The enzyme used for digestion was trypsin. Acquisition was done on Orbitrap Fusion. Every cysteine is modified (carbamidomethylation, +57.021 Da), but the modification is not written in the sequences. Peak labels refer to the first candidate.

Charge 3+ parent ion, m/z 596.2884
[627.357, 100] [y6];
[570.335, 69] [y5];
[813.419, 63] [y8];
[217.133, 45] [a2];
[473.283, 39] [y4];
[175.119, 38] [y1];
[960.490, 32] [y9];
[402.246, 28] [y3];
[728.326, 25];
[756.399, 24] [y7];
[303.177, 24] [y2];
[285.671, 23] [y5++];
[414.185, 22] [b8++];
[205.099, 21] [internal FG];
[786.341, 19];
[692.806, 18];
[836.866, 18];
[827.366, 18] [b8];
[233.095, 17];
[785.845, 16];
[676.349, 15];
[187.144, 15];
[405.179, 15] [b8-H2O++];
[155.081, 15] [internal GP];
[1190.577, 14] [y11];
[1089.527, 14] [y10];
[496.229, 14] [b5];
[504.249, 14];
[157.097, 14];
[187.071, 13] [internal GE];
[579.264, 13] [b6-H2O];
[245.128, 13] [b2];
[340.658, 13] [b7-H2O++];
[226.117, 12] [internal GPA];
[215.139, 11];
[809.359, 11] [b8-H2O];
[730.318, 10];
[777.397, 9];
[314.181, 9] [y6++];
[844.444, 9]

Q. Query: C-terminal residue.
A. That is arginine (R).

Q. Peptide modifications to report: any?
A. Nope.

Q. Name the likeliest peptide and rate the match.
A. PFGGHTTEFGEGPAVQR (very high, 99%)